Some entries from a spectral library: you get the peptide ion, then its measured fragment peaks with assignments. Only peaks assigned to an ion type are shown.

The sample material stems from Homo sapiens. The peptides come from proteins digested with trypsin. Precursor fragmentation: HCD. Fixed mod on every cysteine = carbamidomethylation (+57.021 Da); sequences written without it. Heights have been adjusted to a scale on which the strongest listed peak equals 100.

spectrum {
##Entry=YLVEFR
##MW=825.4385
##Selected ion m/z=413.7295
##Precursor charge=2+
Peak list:
112.088 1 R-NH3 immonium
120.082 6 F immonium
136.077 100 Y immonium
158.093 7 y(1)-NH3
175.120 12 y(1)
185.166 4 internal-LV-CO
201.124 2 internal-VE-CO
213.161 1 internal-LV
229.119 4 internal-VE
249.161 56 a(2)
277.156 11 b(2)
305.162 11 y(2)-NH3
322.189 44 y(2)
433.221 3 y(3)-H2O
434.205 2 y(3)-NH3
451.232 16 y(3)
532.292 1 y(4)-H2O
533.276 3 y(4)-NH3
550.302 77 y(4)
663.386 25 y(5)
}
Assignment confidence: 99%

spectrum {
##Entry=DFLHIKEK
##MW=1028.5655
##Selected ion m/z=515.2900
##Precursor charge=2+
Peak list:
110.072 34 H immonium
120.081 17 F immonium
129.103 42 y(1)-H2O
130.087 19 y(1)-NH3
147.113 23 y(1)
223.156 16 internal-LH-CO
235.108 100 a(2)
251.151 36 internal-LH
258.146 21 y(2)-H2O
263.103 49 b(2)
276.156 21 y(2)
318.696 15 y(5)-H2O²⁺
327.702 24 y(5)²⁺
364.236 11 internal-LHI
375.238 8 y(6)-H2O²⁺
379.246 9 internal-HIK
384.244 23 y(6)²⁺
386.242 12 y(3)-H2O
404.251 31 y(3)
457.778 19 y(7)²⁺
485.251 13 a(4)
506.286 15 precursor-H2O²⁺
506.780 14 precursor-NH3²⁺
513.248 46 b(4)
517.336 43 y(4)
626.333 18 b(5)
654.395 72 y(5)
767.481 32 y(6)
}
Assignment confidence: 90%

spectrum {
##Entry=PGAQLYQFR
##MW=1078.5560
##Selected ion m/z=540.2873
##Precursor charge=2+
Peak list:
120.081 84 F immonium
136.076 80 Y immonium
155.082 57 b(2)
175.120 37 y(1)
226.119 36 b(3)
354.178 29 b(4)
450.248 27 y(3)
613.310 69 y(4)
726.397 80 y(5)
837.437 13 y(6)-NH3
854.450 29 y(6)
925.492 39 y(7)
982.517 100 y(8)
}
Assignment confidence: 99%

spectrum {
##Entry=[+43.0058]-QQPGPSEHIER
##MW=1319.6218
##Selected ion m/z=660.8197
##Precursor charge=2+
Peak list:
110.071 4 H immonium
144.077 10 a(1)
155.081 5 internal-PG
172.071 49 b(1)
175.119 16 y(1)
283.103 12 b(2)-NH3
300.130 11 b(2)
304.161 9 y(2)
417.245 8 y(3)
434.218 20 y(7)²⁺
462.730 21 y(8)²⁺
511.256 37 y(9)²⁺
554.304 19 y(4)
566.279 17 y(10)-H2O²⁺
566.773 14 y(10)-NH3²⁺
683.345 6 y(5)
770.378 8 y(6)
867.431 22 y(7)
924.452 29 y(8)
1004.481 7 y(9)-NH3
1021.505 100 y(9)
1132.540 4 y(10)-NH3
}
Assignment confidence: 99%

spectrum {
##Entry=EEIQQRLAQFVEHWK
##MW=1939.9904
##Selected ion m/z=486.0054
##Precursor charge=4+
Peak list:
101.071 46 Q immonium
102.055 24 a(1)
110.072 39 H immonium
120.081 100 F immonium
129.102 19 y(1)-H2O
130.087 16 y(1)-NH3
147.113 22 y(1)
159.092 20 W immonium
231.096 17 a(2)
241.082 34 b(2)-H2O
333.192 48 y(2)
470.248 32 y(3)
478.737 19 y(7)-NH3²⁺
481.259 17 y(11)³⁺
523.947 21 y(12)³⁺
599.294 58 y(4)
698.362 52 y(5)
721.388 23 y(11)²⁺
776.907 24 y(12)-NH3²⁺
785.417 26 y(12)²⁺
845.432 46 y(6)
}
Assignment confidence: 99%